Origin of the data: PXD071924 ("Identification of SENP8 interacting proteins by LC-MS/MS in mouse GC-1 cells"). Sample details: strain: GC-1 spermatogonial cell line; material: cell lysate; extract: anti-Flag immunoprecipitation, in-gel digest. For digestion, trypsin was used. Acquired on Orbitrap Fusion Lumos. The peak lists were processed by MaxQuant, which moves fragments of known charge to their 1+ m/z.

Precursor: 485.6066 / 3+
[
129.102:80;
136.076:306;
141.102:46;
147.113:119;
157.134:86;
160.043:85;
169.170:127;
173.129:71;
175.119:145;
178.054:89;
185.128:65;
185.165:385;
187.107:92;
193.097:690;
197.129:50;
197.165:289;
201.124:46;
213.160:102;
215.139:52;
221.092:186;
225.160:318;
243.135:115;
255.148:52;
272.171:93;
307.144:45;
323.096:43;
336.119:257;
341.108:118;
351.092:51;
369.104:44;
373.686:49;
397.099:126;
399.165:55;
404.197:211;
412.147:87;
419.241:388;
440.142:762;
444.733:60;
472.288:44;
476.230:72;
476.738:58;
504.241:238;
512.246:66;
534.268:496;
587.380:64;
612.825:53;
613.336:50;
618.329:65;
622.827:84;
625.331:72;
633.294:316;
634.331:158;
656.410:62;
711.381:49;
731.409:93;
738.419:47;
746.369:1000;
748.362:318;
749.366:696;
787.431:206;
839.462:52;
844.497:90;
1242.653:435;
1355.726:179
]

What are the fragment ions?
129.102: y1-H2O
147.113: y1
185.165: a2
213.160: b2
307.144: y2
404.197: y3
419.241: b8 2+
612.825: y11-H2O 2+
618.329: y5
731.409: y6
844.497: y7
1242.653: y11
1355.726: y12

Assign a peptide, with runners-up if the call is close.
1. VLSSSHLLLTPC(+57.02)K, 99%